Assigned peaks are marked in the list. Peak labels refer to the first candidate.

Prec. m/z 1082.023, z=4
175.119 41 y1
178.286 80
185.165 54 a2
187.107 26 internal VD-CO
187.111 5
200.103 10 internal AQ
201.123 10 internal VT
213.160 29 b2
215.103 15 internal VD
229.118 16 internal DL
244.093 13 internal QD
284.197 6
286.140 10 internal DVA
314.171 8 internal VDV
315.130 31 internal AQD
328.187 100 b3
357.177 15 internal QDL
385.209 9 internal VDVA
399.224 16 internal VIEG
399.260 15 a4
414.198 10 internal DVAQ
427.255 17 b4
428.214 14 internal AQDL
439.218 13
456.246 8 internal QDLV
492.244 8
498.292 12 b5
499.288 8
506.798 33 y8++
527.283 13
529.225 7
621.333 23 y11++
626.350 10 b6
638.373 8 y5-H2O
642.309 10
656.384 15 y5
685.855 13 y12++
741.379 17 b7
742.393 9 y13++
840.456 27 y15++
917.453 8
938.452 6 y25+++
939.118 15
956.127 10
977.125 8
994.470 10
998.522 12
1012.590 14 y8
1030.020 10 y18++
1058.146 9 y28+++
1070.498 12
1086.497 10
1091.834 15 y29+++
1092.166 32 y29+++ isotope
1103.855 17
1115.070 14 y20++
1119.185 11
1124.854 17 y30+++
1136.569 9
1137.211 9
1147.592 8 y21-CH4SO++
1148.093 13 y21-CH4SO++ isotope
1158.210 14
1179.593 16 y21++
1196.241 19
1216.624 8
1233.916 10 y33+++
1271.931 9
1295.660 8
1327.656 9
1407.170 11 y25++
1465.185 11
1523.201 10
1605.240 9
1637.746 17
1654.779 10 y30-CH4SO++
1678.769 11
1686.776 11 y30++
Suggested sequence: LVDVAQDLVVTEDDC(cam)GTHEGIMM(ox)TPVIEGGDVKEPLRDR
Match confidence: low, 55%
Lower-ranked matches: LVDVAQDLVVTEDDC(cam)GTHEGIM(ox)MTPVIEGGDVKEPLRDR (low, 45%)
Source protein: DNA-directed RNA polymerase subunit beta' (rpoC, P0A8T8); Protein positions: 800-838

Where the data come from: Sample from Escherichia coli. Conditions of this sample: run type: fraction series; strain: K12; material: affinity pull-down eluate from cell lysate; genotype: SPA-tagged yacL; treatment: anti-FLAG pull-down, bait YacL; extract: sulfo-SDA crosslinked tryptic peptides, peptide size exclusion fraction; fraction: SEC fraction 06. Cleaved with trypsin. Data acquired on Orbitrap Fusion Lumos.